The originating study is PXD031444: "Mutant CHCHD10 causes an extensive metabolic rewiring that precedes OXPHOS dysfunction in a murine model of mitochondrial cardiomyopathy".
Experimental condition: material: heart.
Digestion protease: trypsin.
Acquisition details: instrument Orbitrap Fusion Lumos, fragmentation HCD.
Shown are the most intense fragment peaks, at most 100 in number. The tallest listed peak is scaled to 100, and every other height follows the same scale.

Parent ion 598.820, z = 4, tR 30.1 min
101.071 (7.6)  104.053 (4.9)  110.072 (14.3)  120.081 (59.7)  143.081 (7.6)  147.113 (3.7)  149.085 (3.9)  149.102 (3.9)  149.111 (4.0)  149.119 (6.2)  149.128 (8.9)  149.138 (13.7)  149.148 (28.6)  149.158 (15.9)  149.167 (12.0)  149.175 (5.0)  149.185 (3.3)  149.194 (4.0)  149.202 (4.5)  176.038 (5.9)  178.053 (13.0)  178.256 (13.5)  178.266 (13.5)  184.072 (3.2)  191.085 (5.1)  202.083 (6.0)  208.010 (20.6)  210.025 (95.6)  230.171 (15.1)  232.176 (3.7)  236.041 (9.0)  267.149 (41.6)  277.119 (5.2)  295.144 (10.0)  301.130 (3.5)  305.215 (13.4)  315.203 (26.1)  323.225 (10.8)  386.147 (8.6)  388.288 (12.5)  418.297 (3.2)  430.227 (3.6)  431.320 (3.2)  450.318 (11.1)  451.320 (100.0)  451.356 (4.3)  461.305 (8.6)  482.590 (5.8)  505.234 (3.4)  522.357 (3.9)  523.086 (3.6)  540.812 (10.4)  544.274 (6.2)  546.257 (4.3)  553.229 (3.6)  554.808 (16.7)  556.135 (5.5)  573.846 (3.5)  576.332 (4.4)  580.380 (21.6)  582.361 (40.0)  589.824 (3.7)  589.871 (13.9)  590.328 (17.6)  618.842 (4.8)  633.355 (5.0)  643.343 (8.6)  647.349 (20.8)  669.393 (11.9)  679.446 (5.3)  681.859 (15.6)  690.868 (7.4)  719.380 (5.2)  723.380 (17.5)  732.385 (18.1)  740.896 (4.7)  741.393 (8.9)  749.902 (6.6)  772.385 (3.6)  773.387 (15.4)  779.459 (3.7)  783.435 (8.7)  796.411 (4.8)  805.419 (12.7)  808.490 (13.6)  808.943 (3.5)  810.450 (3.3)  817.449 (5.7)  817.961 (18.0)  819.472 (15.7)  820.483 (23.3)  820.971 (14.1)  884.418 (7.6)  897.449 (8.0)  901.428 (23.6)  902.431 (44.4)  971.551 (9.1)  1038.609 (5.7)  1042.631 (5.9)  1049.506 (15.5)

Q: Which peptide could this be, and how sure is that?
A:
1. FK[TMTpro]VEYHAGGSTQNSMK[TMTpro] [0.99]

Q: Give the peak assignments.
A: Imm-Q (101.071), Imm-M (104.053), Imm-H (110.072), Imm-F (120.081), internal-GGS-H2O (184.072), internal-GGS (202.083), whole tag (305.215), y1 (451.320), b6++ (554.808), b2 (580.380), y2 (582.361), b7++ (590.328), b8++ (618.842), b9++ (647.349), y3 (669.393), b3 (679.446), b10-H2O++ (681.859), b10++ (690.868), b11-H2O++ (732.385), b11++ (741.393), y4 (783.435), b12-H2O++ (796.411), b12++ (805.419), b4 (808.490), b14-NH3++ (897.449), b5 (971.551)